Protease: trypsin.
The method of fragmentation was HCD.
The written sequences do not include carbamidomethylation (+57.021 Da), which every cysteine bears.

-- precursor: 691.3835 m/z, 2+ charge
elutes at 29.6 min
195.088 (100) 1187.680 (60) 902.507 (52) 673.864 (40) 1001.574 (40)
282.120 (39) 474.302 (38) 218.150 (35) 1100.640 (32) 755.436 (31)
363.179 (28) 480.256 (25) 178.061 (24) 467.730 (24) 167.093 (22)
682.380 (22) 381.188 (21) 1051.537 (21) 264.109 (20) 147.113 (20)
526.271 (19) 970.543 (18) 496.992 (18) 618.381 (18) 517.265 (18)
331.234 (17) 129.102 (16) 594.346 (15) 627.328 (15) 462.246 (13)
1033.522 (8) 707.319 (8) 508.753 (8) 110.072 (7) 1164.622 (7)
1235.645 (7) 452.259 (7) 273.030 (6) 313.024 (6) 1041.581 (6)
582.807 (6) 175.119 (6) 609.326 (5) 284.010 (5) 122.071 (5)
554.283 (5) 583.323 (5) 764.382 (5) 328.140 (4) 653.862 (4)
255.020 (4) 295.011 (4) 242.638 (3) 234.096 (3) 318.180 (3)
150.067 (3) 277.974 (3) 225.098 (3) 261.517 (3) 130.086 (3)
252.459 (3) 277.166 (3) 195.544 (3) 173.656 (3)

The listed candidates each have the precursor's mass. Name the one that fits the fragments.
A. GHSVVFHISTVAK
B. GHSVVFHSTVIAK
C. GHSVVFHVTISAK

B
Matched b and y ion counts: 18 for A, 21 for B and 18 for C.

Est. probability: 0.99
Fragment assignments: immonium H = 110.072, y1-H2O = 129.102, y1-NH3 = 130.086, y1 = 147.113, a2 = 167.093, b2 = 195.088, y2 = 218.150, internal-HS = 225.098, b3-H2O = 264.109, b3 = 282.120, y3 = 331.234, b4-H2O = 363.179, b4 = 381.188, a5 = 452.259, b5-H2O = 462.246, b9-H2O++ = 467.730, b5 = 480.256, b10-H2O++ = 517.265, b10++ = 526.271, b11++ = 582.807, y11++ = 594.346, y6 = 618.381, b6 = 627.328, y12-H2O++ = 653.862, parent-H2O++ = 682.380, y7 = 755.436, b7 = 764.382, y8 = 902.507, y9 = 1001.574, b10-H2O = 1033.522, b10 = 1051.537, y10 = 1100.640, b11 = 1164.622, y11 = 1187.680, b12 = 1235.645